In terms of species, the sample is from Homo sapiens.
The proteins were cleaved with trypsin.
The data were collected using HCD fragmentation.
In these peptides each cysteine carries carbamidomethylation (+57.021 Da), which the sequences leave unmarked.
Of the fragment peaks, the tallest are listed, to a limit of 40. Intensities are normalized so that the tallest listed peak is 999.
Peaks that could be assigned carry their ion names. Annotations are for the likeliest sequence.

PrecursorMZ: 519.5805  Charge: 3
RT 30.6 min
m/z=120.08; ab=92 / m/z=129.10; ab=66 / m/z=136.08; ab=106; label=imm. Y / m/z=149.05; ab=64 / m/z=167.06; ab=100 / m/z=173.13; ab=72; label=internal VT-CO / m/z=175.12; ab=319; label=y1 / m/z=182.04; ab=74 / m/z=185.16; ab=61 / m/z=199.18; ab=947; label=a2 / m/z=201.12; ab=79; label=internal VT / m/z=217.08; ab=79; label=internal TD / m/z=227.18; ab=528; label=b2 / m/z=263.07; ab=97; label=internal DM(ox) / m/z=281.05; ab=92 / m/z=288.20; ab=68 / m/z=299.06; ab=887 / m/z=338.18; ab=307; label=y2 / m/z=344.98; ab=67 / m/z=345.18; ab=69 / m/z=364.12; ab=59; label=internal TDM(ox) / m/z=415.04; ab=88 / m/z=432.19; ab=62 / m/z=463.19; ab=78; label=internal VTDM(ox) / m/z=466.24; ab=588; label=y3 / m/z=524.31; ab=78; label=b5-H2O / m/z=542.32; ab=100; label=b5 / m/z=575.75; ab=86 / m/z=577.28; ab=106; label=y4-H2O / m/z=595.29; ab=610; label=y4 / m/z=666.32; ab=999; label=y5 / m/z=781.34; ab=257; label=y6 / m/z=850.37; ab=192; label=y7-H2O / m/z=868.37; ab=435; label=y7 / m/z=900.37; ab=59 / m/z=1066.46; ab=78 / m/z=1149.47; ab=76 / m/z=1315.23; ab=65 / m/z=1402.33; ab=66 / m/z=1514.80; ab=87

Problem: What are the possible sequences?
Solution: LLVTDM(ox)SDAEQYR
Chance of being right: 99%